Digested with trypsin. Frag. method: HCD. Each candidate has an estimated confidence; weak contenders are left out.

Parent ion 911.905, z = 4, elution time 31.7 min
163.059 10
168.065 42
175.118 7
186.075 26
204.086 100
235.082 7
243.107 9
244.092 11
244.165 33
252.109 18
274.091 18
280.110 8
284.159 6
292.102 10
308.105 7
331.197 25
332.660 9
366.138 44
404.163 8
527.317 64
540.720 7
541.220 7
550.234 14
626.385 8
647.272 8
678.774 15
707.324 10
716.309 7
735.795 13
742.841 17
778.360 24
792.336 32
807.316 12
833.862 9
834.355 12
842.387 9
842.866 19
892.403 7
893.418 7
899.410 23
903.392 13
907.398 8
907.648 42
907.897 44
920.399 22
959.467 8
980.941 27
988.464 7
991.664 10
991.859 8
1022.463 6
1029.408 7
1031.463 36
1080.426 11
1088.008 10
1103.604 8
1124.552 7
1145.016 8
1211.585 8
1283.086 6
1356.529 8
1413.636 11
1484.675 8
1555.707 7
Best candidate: NHSGPGPC(cam)IC(cam)FENLTYNQAASDSGSC(cam)GHVPVSPK
Confidence: 0.99
Cleavages seen: 20 of 33 | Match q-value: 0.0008
Interpreted peaks: 244.165 [y2], 331.197 [y3], 527.317 [y5], 626.385 [y6], 1124.552 [y11], 1211.585 [y12], 1413.636 [y14], 707.324 [y14^2], 1484.675 [y15], 742.841 [y15^2], 1555.707 [y16], 778.360 [y16^2], 842.387 [y17^2], 899.410 [y18^2], 980.941 [y19^2], 1031.463 [y20^2], 1088.008 [y21^2], 1283.086 [y24^2], 252.109 [b2], 550.234 [b6], 807.316 [b8], 404.163 [b8^2], 920.399 [b9], 1080.426 [b10], 540.720 [b10^2], 1356.529 [b12], 678.774 [b12^2], 735.795 [b13^2], 792.336 [b14^2], 842.866 [b15^2], 1022.463 [y20-H2O^2], 235.082 [b2-NH3], 833.862 [b15-H2O^2], 834.355 [b15-NH3^2], 892.403 [a9], 907.398 [precursor-H2O^4], 907.648 [precursor-NH3^4], 243.107 [int NQ], 244.092 [int EN], 280.110 [int C(cam)F-CO], 284.159 [int PVS], 308.105 [int C(cam)F], 541.220 [b10^2 iso1], 907.897 [precursor-NH3^4 iso1]